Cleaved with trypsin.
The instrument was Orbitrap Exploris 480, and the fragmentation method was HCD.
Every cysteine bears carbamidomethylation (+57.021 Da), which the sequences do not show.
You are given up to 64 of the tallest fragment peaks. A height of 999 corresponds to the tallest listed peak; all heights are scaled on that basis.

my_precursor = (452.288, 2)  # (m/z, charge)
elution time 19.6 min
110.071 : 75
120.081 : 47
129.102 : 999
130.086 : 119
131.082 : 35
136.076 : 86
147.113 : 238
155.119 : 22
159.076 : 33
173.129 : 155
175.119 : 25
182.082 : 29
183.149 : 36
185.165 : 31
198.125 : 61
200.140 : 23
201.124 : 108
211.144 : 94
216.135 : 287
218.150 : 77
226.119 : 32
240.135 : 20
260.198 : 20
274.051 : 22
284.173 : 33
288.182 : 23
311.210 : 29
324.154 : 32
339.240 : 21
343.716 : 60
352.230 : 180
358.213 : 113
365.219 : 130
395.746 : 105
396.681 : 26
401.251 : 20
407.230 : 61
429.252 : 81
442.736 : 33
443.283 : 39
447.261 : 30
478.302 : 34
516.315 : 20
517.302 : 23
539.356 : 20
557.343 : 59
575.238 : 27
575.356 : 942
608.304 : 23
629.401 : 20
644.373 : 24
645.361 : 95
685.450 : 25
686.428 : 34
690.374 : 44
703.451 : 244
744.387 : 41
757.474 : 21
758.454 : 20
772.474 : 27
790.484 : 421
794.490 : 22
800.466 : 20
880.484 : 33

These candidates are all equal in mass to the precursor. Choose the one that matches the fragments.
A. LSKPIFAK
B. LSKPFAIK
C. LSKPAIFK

It's A: LSKPIFAK. Looking at matched b and y ions, we get 14 for A, 12 for B and 10 for C.

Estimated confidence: very high, 99%
Peak assignments: y1 = 147.113; y2 = 218.150; y3 = 365.219; y4 = 478.302; y5 = 575.356; y5²⁺ = 288.182; y6 = 703.451; y6²⁺ = 352.230; y7 = 790.484; y7²⁺ = 395.746; b2 = 201.124; b5 = 539.356; b6 = 686.428; b6²⁺ = 343.716; y1-H2O = 129.102; y1-NH3 = 130.086; y2-H2O = 200.140; y7-H2O = 772.474; b3-H2O = 311.210; a2 = 173.129; prec-H2O²⁺ = 443.283; int PI-CO = 183.149; int SK-H2O = 198.125; int PI = 211.144; int SK = 216.135; int KPI = 339.240; int PIF = 358.213; int PIFA = 429.252; F immonium = 120.081